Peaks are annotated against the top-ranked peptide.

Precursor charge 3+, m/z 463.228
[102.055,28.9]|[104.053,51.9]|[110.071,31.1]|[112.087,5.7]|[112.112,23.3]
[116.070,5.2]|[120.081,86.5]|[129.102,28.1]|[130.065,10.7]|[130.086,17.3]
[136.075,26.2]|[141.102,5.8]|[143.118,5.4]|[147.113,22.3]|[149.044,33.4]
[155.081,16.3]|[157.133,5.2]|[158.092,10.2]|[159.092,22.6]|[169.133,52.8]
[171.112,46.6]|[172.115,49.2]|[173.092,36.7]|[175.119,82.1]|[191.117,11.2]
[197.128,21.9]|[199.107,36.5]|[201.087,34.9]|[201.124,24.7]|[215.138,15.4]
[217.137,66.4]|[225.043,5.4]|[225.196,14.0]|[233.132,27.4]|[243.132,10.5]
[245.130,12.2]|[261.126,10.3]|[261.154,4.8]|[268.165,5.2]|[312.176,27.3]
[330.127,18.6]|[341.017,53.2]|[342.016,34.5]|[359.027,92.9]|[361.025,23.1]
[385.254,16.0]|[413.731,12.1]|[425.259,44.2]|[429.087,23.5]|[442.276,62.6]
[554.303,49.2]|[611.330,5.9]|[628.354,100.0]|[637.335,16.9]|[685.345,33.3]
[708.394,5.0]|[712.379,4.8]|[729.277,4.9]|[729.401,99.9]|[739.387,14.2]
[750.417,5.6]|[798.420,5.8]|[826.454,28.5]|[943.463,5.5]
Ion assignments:
mz,ion
175.119,y1
312.176,y2
425.259,y3
554.303,y4
685.345,y5
798.420,y6
261.126,b2
158.092,y1-NH3
197.128,b2-CH4SO
268.165,b3-CH4SO
233.132,a2
330.127,int. AEE
102.055,Imm-E
104.053,Imm-M
110.071,Imm-H
112.087,Imm-R-NH3
Shortlist:
* M[Oxidation]IAEEIMEIHR, 0.65
* MIAEEIM[Oxidation]EIHR, 0.30

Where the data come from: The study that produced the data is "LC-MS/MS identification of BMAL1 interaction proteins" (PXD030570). organism=Homo sapiens. Pull-down proteins separated by gel; bands excised and in-gel digested; nanoLC (Easy nLC 1000) coupled to Q Exactive, data-dependent acquisition, MS1 resolution 70,000, m/z 300–1600. Proteins were digested with trypsin. Spectra from Q Exactive, fragmentation method HCD.